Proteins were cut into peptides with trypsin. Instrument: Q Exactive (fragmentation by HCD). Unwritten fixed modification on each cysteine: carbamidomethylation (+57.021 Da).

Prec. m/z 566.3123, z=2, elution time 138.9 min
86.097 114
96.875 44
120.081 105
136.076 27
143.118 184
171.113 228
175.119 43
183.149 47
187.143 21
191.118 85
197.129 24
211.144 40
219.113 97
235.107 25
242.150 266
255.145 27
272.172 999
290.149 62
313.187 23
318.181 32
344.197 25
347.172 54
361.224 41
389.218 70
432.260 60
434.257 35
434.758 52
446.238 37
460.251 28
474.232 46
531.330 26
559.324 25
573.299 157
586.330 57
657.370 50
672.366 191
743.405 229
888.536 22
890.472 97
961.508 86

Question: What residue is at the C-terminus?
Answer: Residue: arginine (R).

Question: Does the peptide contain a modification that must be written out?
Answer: Nope.

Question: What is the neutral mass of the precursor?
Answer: 1130.610 Da, obtained as 2 × (m/z − 1.00728).

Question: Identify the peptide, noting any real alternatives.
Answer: GIAFAVVSDPR, probability 0.99

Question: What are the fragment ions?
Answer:
ion	m/z
imm L/I	86.097
imm F	120.081
a2	143.118
b2	171.113
y1	175.119
internal-AF-CO	191.118
internal-AF	219.113
b3	242.150
y2-NH3	255.145
y2	272.172
internal-AFA	290.149
internal-FAV	318.181
a4	361.224
b4	389.218
a5	432.260
b5	460.251
y4	474.232
a6	531.330
b6	559.324
y5	573.299
y6	672.366
y7	743.405
y8	890.472
y9	961.508

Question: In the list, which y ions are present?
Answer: y1, y2, y4, y5, y6, y7, y8 and y9.